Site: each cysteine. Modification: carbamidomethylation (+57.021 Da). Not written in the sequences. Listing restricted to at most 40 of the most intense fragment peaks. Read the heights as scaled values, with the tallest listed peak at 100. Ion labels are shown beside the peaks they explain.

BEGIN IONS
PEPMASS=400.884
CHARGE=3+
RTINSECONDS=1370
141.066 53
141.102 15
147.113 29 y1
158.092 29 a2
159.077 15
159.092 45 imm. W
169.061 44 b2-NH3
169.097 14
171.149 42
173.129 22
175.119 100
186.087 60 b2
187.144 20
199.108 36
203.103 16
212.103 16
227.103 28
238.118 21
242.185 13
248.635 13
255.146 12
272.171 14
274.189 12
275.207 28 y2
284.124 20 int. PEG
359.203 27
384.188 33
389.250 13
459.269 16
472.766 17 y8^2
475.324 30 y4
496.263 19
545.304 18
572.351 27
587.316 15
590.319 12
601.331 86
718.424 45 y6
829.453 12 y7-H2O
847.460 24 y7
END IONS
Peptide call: ANAPEGWSLKK
Probability: 0.99
Chemical formula: C54H85N15O16
Monoisotopic mass: 1199.6299 Da
Explained intensity: 34%
Bonds covered: 7 of 10
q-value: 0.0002
Organism: Madurella mycetomatis
Neutral mass: 1199.630 Da
Residues whose order the peaks leave open: A1-N2, G6-W7, S8-L9

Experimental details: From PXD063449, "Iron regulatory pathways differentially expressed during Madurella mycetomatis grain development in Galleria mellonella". Species of origin: Madurella mycetomatis. Sample conditions: strain: MM55; material: mycelia; treatment: iron limitation; time: 7 days; medium: iron-deplete yeast nitrogen base with glucose and glutamine, pH 6.5; extract: SDS lysate, FASP tryptic digest. The digesting enzyme was trypsin. MS instrument: Q Exactive | fragmentation: HCD.